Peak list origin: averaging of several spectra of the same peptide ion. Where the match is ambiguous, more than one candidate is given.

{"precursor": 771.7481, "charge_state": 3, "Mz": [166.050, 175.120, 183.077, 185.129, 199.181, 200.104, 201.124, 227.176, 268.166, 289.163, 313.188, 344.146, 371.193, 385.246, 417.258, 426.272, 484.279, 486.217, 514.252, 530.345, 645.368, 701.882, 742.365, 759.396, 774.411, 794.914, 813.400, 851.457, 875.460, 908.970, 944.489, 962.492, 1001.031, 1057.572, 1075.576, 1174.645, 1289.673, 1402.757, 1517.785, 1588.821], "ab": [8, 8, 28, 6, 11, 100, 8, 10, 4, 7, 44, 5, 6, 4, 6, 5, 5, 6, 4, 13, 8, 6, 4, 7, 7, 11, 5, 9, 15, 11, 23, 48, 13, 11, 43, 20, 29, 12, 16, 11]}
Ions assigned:
200.104	b(2)
962.492	y(8)
313.188	b(3)
1075.576	y(9)
1289.673	y(11)
183.077	b(2)-NH3
944.489	y(17)++
1174.645	y(10)
1517.785	y(13)
875.460	y(7)
530.345	y(4)
1001.031	y(18)++
1402.757	y(12)
1057.572	y(19)++
908.970	y(16)++
794.914	y(14)++
1588.821	y(14)
199.181	internal LL-CO
227.176	internal LL
851.457	y(15)++
645.368	y(5)
201.124	internal LS
175.120	y(1)
774.411	y(6)
289.163	y(2)
759.396	y(13)++
371.193	internal ADLA
185.129	internal LA
701.882	y(12)++
417.258	y(3)
344.146	internal DLD
426.272	b(4)
Call: AQLLADLADLDVLSTEDLKNR
Confidence in the match: 0.99
Formula: C99H169N27O36
Matched intensity: 93%
Bond coverage: 19 of 20
Protein match: Acetyl-coenzyme A carboxylase carboxyl transferase subunit alpha (accA, P0ABD5)
Position in protein: 288-308
Protein's organism: Escherichia coli

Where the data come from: Taxon: Escherichia coli. Fragmentation = HCD.